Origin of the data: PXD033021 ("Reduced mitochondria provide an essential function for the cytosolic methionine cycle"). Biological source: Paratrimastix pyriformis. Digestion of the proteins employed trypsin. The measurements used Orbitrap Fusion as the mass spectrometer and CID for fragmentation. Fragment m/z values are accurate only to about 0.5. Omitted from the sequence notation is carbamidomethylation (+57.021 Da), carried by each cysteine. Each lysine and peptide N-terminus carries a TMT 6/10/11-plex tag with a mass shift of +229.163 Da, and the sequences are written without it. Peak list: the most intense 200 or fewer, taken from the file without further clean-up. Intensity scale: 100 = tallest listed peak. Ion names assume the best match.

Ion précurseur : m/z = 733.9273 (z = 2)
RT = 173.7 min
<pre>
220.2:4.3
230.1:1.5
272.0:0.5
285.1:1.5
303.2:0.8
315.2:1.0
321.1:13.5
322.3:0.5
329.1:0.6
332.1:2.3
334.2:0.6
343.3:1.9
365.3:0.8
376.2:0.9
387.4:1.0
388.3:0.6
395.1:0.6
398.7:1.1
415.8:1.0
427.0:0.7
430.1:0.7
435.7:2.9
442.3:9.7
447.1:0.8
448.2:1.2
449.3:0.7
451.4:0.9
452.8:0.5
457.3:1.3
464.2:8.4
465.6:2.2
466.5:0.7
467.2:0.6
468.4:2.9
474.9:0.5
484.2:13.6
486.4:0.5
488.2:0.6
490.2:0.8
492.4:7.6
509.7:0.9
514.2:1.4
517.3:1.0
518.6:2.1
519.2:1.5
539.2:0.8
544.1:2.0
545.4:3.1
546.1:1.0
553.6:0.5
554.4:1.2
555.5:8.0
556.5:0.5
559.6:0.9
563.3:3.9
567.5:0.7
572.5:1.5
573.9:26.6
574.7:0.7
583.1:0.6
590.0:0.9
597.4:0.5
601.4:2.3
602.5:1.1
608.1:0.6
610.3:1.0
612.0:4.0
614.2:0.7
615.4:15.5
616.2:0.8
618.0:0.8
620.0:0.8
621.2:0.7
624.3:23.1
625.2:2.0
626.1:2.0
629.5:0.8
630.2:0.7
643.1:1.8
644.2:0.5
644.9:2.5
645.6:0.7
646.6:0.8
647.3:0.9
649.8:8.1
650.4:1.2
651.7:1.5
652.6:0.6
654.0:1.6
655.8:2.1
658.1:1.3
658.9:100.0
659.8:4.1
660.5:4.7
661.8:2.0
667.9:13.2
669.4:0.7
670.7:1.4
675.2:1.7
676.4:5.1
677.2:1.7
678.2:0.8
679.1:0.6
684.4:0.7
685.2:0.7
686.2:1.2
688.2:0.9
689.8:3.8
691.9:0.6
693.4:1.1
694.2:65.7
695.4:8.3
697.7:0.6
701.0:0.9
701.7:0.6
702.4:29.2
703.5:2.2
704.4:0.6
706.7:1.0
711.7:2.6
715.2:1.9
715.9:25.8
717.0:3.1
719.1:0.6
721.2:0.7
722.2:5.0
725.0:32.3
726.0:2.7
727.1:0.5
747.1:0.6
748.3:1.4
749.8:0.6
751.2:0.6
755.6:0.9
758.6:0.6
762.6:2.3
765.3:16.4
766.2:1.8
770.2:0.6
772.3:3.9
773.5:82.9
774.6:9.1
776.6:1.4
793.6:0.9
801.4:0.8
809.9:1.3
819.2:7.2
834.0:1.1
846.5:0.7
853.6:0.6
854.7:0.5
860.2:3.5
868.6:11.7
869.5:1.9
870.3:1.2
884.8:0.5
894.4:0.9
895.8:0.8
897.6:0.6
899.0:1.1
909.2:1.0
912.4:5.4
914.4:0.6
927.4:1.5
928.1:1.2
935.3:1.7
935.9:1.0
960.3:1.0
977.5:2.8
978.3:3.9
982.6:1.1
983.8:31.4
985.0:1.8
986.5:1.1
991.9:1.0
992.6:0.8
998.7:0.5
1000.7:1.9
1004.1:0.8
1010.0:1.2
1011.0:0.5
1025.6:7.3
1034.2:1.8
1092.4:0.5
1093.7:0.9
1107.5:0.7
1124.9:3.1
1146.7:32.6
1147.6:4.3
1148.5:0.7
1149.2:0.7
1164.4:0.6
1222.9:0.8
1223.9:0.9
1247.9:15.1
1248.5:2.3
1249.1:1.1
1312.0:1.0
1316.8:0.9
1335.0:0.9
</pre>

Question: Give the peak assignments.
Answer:
- y2, 220.2
- y3, 321.1
- y4, 484.2
- y6, 694.2
- y7, 765.3
- y8, 912.4
- y9, 1025.6
- b2, 442.3
- b3, 555.5
- b4, 702.4
- b5, 773.5
- b7, 983.8
- b8, 1146.7
- b9, 1247.9
- y6-18, 676.4
- parent-18^2+, 725.0
- b3 iso1, 556.5
- y6 iso1, 695.4
- b4 iso1, 703.5
- y7 iso1, 766.2
- b5 iso1, 774.6
- b8 iso1, 1147.6

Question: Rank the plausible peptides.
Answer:
1. IVLFAPLYTSN | confident

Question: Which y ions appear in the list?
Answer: y2, y3, y4, y6, y7, y8 and y9.